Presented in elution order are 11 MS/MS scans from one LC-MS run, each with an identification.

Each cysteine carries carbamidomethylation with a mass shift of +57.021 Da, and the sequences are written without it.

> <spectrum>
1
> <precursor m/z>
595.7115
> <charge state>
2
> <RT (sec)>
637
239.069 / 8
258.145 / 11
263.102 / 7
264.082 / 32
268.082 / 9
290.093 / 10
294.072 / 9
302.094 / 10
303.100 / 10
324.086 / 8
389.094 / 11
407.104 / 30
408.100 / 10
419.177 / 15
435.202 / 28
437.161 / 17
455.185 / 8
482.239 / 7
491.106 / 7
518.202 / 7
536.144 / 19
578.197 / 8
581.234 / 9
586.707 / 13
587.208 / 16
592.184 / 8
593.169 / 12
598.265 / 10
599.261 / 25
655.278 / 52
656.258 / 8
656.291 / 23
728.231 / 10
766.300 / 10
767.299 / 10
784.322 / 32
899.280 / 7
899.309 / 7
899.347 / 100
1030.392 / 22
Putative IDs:
1) CMDEGYCQK (prob. 99%)
PTMs: only the fixed ones | Theoretical neutral mass: 1189.4202 Da | Cleavages seen: 6 of 8 | Measured neutral mass: 1189.408 Da
Fragment assignments: 435.202: y3 +CQK | 598.265: y4 +Y | 655.278: y5 +G | 784.322: y6 +E | 899.347: y7 +D | 1030.392: y8 +M | 407.104: b3 +CMD | 536.144: b4 +E | 593.169: b5 +G | 258.145: y2-NH3 | 581.234: y4-NH3 | 766.300: y6-H2O | 767.299: y6-NH3 | 389.094: b3-H2O | 264.082: a2 | 586.707: precursor-H2O^2 | 587.208: precursor-NH3^2 | 302.094: int. DEG

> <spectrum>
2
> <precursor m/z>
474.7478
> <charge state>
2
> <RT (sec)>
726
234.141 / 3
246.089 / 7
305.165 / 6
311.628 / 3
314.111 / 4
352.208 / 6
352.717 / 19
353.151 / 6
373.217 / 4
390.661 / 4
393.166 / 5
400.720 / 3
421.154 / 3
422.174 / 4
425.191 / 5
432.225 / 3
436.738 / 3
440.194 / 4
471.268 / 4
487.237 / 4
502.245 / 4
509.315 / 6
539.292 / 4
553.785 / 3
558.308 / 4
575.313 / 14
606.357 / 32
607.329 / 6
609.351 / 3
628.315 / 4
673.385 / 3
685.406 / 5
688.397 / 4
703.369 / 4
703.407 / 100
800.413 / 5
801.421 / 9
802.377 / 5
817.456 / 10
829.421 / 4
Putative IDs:
1) MNPPKFSK (prob. 99%)
PTMs: none | Theoretical neutral mass: 947.4899 Da | Cleavages seen: 6 of 7 | Measured neutral mass: 947.481 Da
Fragment assignments: 234.141: y2 +SK | 509.315: y4 +KF | 606.357: y5 +P | 703.407: y6 +P | 352.208: y6^2 | 817.456: y7 +N | 246.089: b2 +MN | 440.194: b4 +PP | 802.377: b7 +KFS | 685.406: y6-H2O | 800.413: y7-NH3 | 400.720: y7-NH3^2 | 422.174: b4-H2O

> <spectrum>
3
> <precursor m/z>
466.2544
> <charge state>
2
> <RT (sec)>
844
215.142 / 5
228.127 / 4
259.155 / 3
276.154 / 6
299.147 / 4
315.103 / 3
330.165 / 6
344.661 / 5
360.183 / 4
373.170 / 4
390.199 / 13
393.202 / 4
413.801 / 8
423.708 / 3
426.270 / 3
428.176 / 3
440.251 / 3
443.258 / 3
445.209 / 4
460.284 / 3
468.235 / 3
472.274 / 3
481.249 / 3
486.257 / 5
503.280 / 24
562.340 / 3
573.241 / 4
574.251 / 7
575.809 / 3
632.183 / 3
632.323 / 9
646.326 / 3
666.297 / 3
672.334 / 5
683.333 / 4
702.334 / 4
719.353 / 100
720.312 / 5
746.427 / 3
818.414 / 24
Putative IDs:
1) LVSELNEK (prob. 98%)
PTMs: none | Theoretical neutral mass: 930.5022 Da | Cleavages seen: 6 of 7 | Measured neutral mass: 930.494 Da
Fragment assignments: 276.154: y2 +EK | 390.199: y3 +N | 503.280: y4 +L | 632.323: y5 +E | 719.353: y6 +S | 360.183: y6^2 | 818.414: y7 +V | 373.170: y3-NH3 | 486.257: y4-NH3 | 702.334: y6-NH3 | 330.165: int. SEL

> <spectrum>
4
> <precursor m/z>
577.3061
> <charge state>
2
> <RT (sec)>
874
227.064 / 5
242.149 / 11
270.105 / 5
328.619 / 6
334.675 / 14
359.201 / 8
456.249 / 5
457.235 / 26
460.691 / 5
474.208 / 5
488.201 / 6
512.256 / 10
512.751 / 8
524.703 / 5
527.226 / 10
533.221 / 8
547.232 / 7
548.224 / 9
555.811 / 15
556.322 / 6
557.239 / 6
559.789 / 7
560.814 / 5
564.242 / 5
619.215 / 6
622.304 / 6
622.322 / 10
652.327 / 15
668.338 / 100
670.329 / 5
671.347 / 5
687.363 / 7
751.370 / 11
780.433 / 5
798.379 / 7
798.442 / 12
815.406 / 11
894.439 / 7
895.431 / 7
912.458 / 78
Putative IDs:
1) LQPFPTHASR (prob. 90%)
PTMs: none | Theoretical neutral mass: 1152.6040 Da | Cleavages seen: 3 of 9 | Measured neutral mass: 1152.598 Da
Fragment assignments: 668.338: y6 | 334.675: y6^2 | 815.406: y7 +F | 912.458: y8 +P | 242.149: b2 +LQ | 798.379: y7-NH3 | 894.439: y8-H2O | 895.431: y8-NH3 | 512.256: y9-NH3^2

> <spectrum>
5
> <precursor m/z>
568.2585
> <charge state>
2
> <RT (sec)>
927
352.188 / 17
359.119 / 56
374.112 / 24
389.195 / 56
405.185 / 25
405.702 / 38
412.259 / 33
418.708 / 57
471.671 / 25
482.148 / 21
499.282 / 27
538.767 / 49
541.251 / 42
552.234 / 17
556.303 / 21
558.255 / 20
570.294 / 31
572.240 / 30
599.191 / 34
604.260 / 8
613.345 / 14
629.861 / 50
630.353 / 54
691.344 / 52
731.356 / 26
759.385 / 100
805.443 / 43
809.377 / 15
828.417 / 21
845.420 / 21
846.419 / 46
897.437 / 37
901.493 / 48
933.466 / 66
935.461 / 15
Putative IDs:
1) DSSSEEVNLR (prob. 90%)
PTMs: none | Theoretical neutral mass: 1134.5153 Da | Cleavages seen: 4 of 9 | Measured neutral mass: 1134.502 Da
Fragment assignments: 630.353: y5 | 759.385: y6 +E | 846.419: y7 +S | 933.466: y8 +S | 828.417: y7-H2O | 359.119: b4-H2O

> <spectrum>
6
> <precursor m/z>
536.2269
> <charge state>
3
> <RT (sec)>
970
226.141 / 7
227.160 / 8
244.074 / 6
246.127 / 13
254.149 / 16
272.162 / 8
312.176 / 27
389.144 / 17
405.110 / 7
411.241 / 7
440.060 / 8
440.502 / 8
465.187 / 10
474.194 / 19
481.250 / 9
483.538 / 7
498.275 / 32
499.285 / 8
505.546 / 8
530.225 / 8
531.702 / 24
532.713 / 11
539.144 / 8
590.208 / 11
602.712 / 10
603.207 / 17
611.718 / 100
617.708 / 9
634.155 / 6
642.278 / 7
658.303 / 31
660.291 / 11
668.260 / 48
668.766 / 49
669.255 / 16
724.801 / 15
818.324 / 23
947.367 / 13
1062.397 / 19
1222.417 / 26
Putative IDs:
1) GTLICDECCSVHR (prob. 99%)
PTMs: only the fixed ones | Theoretical neutral mass: 1605.6698 Da | Cleavages seen: 10 of 12 | Measured neutral mass: 1605.659 Da
Fragment assignments: 312.176: y2 +HR | 411.241: y3 +V | 498.275: y4 +S | 658.303: y5 +C | 818.324: y6 +C | 947.367: y7 +E | 474.194: y7^2 | 1062.397: y8 +D | 531.702: y8^2 | 1222.417: y9 +C | 611.718: y9^2 | 668.260: y10^2 +I | 724.801: y11^2 +L | 483.538: y11^3 | 272.162: b3 +GTL | 660.291: b6 +ICD | 481.250: y4-NH3 | 465.187: y7-H2O^2 | 602.712: y9-H2O^2 | 603.207: y9-NH3^2 | 254.149: b3-H2O | 642.278: b6-H2O | 530.225: precursor-H2O^3 | 389.144: int. ICD | 668.766: y10^2 M+1

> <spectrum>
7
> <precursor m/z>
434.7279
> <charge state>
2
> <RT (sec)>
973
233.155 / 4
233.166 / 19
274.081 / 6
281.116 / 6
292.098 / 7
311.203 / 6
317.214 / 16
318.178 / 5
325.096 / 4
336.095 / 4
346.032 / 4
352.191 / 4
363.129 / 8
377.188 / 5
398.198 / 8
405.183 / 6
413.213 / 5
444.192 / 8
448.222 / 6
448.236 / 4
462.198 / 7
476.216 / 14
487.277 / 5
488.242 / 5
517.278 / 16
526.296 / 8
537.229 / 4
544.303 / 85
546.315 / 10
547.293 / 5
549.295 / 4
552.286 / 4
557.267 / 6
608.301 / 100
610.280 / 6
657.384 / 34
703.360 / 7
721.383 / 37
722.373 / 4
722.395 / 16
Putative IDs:
1) FLGSM[Oxidation]AVK (prob. 85%)
PTMs: oxidation on M5 | Theoretical neutral mass: 867.4524 Da | Cleavages seen: 4 of 7 | Measured neutral mass: 867.441 Da
Fragment assignments: 317.214: y3 +AVK | 608.301: y6 +GSM[Oxidation] | 721.383: y7 +L | 318.178: b3 +FLG | 352.191: y7-H2O^2 | 233.166: a2 | 292.098: int. GSM[Oxidation] | 405.183: int. LGSM[Oxidation]

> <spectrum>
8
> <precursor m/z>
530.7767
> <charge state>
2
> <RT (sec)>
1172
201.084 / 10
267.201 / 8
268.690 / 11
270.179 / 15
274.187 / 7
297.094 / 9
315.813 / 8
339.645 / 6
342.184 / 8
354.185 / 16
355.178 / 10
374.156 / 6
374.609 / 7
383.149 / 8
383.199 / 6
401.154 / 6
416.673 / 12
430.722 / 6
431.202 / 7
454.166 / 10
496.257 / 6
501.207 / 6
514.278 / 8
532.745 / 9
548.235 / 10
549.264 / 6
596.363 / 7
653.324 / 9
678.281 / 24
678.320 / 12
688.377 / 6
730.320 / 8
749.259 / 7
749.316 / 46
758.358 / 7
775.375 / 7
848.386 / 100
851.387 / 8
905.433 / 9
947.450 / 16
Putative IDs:
1) LVVACEDVR (prob. 98%)
PTMs: only the fixed ones | Theoretical neutral mass: 1059.5383 Da | Cleavages seen: 5 of 8 | Measured neutral mass: 1059.539 Da
Fragment assignments: 274.187: y2 +VR | 678.281: y5 +CED | 339.645: y5^2 | 749.316: y6 +A | 848.386: y7 +V | 947.450: y8 +V | 270.179: int. VVA

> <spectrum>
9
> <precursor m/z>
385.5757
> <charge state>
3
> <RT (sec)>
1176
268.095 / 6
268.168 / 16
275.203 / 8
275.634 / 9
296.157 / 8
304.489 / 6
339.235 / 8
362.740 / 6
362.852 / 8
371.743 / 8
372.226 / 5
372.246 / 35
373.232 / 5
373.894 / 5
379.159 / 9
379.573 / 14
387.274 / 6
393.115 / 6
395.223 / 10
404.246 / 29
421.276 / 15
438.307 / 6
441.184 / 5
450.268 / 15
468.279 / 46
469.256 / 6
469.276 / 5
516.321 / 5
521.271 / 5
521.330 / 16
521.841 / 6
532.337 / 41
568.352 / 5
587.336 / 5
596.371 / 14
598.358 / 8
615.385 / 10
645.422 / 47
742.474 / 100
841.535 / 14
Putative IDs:
1) [Acetyl]-ASIVPLKEKK (prob. 99%)
PTMs: acetylation on the N-terminus | Theoretical neutral mass: 1153.7071 Da | Cleavages seen: 7 of 9 | Measured neutral mass: 1153.705 Da
Fragment assignments: 275.203: y2 +KK | 404.246: y3 +E | 532.337: y4 +K | 645.422: y5 +L | 742.474: y6 +P | 371.743: y6^2 | 841.535: y7 +V | 421.276: y7^2 | 521.330: y9^2 +SI | 362.740: y6-H2O^2 | 296.157: b3-H2O | 395.223: b4-H2O | 379.573: precursor-H2O^3 | 339.235: int. PLK | 468.279: int. PLKE | 596.371: int. PLKEK

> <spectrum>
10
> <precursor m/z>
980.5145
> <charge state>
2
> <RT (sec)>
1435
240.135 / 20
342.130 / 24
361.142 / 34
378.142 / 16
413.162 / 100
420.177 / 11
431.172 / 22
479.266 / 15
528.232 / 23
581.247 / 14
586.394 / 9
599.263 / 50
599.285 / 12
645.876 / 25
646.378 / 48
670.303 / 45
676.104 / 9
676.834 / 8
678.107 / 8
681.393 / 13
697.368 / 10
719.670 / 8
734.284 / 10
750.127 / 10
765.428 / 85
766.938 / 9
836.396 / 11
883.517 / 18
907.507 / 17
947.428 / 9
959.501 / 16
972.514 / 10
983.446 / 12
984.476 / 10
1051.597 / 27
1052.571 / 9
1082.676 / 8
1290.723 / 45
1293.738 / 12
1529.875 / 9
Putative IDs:
1) [Acetyl]-SETAPAAPAAPAPAEKTPIK (prob. 90%)
PTMs: acetylation on the N-terminus | Theoretical neutral mass: 1959.0313 Da | Cleavages seen: 7 of 19 | Measured neutral mass: 1959.014 Da
Fragment assignments: 586.394: y5 | 883.517: y8 +PAE | 1051.597: y10 +PA | 1290.723: y13 +PAA | 645.876: y13^2 | 681.393: y14^2 +A | 1529.875: y16 +PA | 765.428: y16^2 | 431.172: b4 | 528.232: b5 +P | 599.263: b6 +A | 670.303: b7 +A | 342.130: b3-H2O | 413.162: b4-H2O | 581.247: b6-H2O | 240.135: int. APA

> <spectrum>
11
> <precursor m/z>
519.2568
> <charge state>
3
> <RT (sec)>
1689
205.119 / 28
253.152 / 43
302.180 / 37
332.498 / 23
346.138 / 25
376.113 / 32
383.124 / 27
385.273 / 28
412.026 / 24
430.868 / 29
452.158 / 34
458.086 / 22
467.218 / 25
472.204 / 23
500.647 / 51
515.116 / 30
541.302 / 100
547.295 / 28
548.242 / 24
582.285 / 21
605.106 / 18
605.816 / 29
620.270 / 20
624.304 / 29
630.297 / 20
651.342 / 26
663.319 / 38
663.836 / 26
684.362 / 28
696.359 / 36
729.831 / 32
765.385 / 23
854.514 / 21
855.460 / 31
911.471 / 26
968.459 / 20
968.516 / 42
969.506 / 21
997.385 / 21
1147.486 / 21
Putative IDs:
1) VMDELNGLHSELAK (prob. 90%)
PTMs: none | Theoretical neutral mass: 1554.7712 Da | Cleavages seen: 5 of 13 | Measured neutral mass: 1554.749 Da
Fragment assignments: 547.295: y5 | 684.362: y6 +H | 968.516: y9 +NGL | 541.302: y10^2 +L | 605.816: y11^2 +E | 346.138: b3 +VMD

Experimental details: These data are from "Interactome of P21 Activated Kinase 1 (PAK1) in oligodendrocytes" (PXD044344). Taxon: Rattus norvegicus. The study asks which proteins bind P21-activated kinase 1 (PAK1) in oligodendrocytes, to find candidate regulators that keep PAK1 inactive during myelin formation. PAK1 was immunoprecipitated from primary rat oligodendrocyte cultures and its binding partners were identified by mass spectrometry. The peptides result from digestion with trypsin. Instrument | timsTOF Pro.